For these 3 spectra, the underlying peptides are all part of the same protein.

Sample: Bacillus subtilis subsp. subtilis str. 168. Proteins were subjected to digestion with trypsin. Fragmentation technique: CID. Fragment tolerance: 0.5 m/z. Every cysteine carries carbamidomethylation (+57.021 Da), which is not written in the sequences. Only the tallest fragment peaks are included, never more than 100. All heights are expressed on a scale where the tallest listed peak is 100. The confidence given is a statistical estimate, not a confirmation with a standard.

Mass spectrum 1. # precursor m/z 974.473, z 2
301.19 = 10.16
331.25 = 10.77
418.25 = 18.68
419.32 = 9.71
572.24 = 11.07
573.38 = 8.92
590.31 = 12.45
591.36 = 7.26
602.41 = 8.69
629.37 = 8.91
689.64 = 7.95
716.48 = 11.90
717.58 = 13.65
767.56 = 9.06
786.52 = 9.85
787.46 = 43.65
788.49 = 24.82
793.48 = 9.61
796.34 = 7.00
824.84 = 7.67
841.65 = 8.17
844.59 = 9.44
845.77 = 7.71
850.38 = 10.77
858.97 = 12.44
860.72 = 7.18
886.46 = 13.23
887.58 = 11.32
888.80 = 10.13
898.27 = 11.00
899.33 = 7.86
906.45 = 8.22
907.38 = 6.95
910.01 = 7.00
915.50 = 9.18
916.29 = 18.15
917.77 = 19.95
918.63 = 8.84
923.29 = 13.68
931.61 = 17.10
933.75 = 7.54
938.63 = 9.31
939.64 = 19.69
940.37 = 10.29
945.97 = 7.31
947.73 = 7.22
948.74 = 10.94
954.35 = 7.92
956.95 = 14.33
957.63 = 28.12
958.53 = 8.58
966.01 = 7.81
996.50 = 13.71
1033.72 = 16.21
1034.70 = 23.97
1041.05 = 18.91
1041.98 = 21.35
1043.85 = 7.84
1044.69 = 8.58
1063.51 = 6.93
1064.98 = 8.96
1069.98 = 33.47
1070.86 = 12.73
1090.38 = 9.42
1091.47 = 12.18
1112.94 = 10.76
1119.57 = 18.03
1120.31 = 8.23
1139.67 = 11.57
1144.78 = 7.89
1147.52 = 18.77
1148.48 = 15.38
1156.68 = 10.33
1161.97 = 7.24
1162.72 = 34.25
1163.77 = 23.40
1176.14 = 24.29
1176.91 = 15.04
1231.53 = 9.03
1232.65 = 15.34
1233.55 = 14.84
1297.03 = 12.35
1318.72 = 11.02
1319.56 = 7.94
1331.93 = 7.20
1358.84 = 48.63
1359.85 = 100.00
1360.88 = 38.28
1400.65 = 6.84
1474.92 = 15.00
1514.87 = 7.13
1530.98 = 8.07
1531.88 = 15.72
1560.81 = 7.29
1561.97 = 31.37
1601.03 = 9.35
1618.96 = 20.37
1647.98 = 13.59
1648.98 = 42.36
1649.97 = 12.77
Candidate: NWSSDPVEFVANALSPSK
Assignment confidence: 99%
Assignments: 301.19 (b2+); 331.25 (y3+); 418.25 (y4+); 572.24 (b5-H2O+); 590.31 (b5+); 602.41 (y6+); 716.48 (y7+); 786.52 (b7+); 787.46 (y8+); 788.49 (y8+ isotope); 824.84 (y16++); 886.46 (y9+); 915.50 (b8+); 917.77 (y17++); 1033.72 (y10+); 1162.72 (y11+); 1163.77 (y11+ isotope); 1232.65 (b11+); 1233.55 (b11+ isotope); 1358.84 (y13+); 1400.65 (b13-NH3+); 1530.98 (b14+); 1560.81 (y15+); 1647.98 (y16+)

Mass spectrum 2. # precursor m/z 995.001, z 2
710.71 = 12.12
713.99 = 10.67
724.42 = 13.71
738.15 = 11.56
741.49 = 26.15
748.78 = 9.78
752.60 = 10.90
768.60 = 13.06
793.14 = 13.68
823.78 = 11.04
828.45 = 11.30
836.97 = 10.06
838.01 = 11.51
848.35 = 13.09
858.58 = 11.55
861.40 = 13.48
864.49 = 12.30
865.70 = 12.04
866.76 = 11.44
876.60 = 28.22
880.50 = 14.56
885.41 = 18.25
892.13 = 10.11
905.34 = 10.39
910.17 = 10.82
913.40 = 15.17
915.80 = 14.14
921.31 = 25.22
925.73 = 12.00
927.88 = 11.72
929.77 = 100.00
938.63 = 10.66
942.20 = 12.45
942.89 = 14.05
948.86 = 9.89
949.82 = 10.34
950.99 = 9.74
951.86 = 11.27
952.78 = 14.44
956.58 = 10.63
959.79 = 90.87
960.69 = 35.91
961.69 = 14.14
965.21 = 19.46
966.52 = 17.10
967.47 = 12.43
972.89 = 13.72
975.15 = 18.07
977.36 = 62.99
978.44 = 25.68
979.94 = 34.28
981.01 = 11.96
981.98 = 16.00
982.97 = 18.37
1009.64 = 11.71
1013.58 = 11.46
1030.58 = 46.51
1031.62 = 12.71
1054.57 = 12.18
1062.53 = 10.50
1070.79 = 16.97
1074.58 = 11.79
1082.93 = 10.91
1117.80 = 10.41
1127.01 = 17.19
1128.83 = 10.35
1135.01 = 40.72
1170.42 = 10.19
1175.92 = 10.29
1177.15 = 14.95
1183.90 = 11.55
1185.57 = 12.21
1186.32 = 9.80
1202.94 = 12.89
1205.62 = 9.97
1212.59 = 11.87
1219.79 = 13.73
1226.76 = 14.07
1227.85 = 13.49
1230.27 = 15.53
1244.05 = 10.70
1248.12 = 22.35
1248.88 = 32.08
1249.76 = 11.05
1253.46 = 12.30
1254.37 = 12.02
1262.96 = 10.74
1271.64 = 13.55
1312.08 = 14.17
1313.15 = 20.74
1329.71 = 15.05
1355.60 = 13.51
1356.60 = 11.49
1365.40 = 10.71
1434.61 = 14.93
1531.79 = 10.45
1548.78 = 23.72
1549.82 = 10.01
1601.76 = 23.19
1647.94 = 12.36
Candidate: IDIVNWSSDPVEFVANAL
Assignment confidence: 99%
Assignments: 724.42 (b6-NH3+); 741.49 (b6+); 828.45 (b7+); 959.79 (y9+); 960.69 (y9+ isotope); 1013.58 (b9-NH3+); 1030.58 (b9+); 1031.62 (b9+ isotope); 1074.58 (y10+); 1226.76 (b11+); 1227.85 (b11+ isotope); 1248.88 (y12+); 1249.76 (y12+ isotope); 1355.60 (b12+); 1356.60 (b12+ isotope); 1434.61 (y13+); 1548.78 (y14+); 1549.82 (y14+ isotope); 1601.76 (b14+); 1647.94 (y15+)

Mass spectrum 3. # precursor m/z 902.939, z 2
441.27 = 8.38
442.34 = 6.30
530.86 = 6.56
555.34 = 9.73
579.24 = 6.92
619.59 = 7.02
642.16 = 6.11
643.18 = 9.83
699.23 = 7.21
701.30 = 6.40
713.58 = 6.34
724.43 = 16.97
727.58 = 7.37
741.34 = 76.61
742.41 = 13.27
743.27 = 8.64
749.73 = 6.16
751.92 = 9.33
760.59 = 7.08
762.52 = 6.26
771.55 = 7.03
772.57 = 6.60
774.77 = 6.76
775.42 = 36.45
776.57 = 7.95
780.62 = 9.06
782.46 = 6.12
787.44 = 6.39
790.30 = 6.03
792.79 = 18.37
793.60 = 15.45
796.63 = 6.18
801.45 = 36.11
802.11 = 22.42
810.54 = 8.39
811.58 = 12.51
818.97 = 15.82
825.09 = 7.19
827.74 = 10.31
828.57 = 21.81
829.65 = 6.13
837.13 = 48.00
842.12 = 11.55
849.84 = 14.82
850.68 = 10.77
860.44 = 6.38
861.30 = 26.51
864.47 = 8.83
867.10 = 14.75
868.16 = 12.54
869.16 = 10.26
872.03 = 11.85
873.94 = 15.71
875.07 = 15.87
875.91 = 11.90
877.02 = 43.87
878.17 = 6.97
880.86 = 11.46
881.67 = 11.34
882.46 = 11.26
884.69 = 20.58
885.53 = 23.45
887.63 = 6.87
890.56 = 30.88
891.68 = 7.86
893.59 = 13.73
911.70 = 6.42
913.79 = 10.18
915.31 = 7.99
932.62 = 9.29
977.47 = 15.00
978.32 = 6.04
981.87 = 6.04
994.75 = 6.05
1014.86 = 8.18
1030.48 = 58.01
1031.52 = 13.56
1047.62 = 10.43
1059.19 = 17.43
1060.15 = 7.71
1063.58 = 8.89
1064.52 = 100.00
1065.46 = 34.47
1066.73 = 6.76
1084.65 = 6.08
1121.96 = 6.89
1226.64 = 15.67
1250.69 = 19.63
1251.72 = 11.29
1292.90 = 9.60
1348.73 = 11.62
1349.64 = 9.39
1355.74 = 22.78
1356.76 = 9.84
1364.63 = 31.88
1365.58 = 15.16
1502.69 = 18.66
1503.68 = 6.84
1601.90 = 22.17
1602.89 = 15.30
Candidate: IDIVNWSSDPVEFVAN
Assignment confidence: 99%
Assignments: 441.27 (b4+); 555.34 (b5+); 579.24 (y5+); 713.58 (a6+); 724.43 (b6-NH3+); 741.34 (b6+); 742.41 (b6+ isotope); 775.42 (y7+); 776.57 (y7+ isotope); 810.54 (b7-H2O+); 811.58 (b7-NH3+); 828.57 (b7+); 829.65 (b7+ isotope); 890.56 (y8+); 891.68 (y8+ isotope); 915.31 (b8+); 977.47 (y9+); 978.32 (y9+ isotope); 1030.48 (b9+); 1031.52 (b9+ isotope); 1064.52 (y10+); 1065.46 (y10+ isotope); 1226.64 (b11+); 1250.69 (y11+); 1251.72 (y11+ isotope); 1355.74 (b12+); 1356.76 (b12+ isotope); 1364.63 (y12+); 1365.58 (y12+ isotope); 1502.69 (b13+); 1503.68 (b13+ isotope); 1601.90 (b14+); 1602.89 (b14+ isotope)

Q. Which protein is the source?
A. Transcription termination/antitermination protein NusA (nusA, P32727).

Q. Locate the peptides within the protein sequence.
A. IDIVNWSSDPVEFVAN (270-285), IDIVNWSSDPVEFVANAL (270-287), NWSSDPVEFVANALSPSK (274-291).

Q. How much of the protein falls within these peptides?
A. 22 of 371 residues; coverage 6%.